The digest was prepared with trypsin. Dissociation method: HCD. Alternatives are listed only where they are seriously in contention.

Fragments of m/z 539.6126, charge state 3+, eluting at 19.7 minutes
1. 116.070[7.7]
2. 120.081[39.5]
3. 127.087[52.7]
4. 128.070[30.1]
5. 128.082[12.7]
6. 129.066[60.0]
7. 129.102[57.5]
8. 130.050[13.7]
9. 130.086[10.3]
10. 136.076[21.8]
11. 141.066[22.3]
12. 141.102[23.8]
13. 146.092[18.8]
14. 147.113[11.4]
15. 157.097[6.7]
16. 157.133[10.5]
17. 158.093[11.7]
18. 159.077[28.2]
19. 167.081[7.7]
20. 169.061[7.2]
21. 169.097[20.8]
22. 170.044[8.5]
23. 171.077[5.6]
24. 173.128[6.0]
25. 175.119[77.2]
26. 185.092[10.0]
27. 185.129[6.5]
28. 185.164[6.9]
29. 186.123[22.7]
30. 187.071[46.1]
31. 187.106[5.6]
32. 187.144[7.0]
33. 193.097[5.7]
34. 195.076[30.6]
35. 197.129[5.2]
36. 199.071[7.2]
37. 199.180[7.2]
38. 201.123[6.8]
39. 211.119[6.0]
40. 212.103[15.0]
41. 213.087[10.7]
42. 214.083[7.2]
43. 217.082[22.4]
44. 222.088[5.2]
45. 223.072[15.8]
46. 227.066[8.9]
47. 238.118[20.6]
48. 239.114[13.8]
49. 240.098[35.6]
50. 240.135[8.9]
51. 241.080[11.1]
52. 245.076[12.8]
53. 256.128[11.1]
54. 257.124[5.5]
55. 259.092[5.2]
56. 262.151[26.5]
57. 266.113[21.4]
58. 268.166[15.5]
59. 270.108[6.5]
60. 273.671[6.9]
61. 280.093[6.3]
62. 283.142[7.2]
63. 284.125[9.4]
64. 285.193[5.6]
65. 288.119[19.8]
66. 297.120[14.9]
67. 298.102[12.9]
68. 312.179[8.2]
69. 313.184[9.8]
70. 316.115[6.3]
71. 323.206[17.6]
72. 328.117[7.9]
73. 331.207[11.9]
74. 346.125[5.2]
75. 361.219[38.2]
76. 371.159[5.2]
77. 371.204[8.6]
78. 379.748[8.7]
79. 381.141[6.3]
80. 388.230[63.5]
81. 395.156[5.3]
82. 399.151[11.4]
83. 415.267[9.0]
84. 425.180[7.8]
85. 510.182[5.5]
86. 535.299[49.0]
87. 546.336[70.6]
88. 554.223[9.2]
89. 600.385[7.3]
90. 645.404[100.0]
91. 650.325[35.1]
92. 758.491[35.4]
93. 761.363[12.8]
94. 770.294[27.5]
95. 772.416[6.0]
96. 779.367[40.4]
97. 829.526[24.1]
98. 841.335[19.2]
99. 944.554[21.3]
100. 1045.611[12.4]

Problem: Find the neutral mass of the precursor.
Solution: The m/z less the proton mass (1.00728), all multiplied by 3, is 1615.816 Da.

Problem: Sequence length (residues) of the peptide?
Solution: The peptide has 14 residues.

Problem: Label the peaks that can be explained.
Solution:
* 175.119 = y1 +R
* 262.151 = y2 +S
* 361.219 = y3 +V
* 546.336 = y4 +K[+57.0215]
* 273.671 = y4 2+
* 645.404 = y5 +V
* 323.206 = y5 2+
* 758.491 = y6 +I
* 379.748 = y6 2+
* 829.526 = y7 +A
* 415.267 = y7 2+
* 944.554 = y8 +D
* 257.124 = b2 +QQ
* 158.093 = y1-NH3
* 239.114 = b2-H2O
* 240.098 = b2-NH3
* 297.120 = b3-NH3
* 425.180 = b4-H2O
* 554.223 = b5-H2O
* 770.294 = b7-H2O
* 841.335 = b8-H2O
* 270.108 = internal TDA-H2O
* 288.119 = internal TDA
* 298.102 = internal GEE-H2O
* 316.115 = internal GEE
* 346.125 = internal ETD

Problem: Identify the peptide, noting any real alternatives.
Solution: QQGEETDAIVK[+57.0215]VSR
Confidence in the match: very likely

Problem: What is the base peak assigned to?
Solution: The identity of the m/z 645.404 peak is y5: the last 5 residues (VKVSR), charge 1+.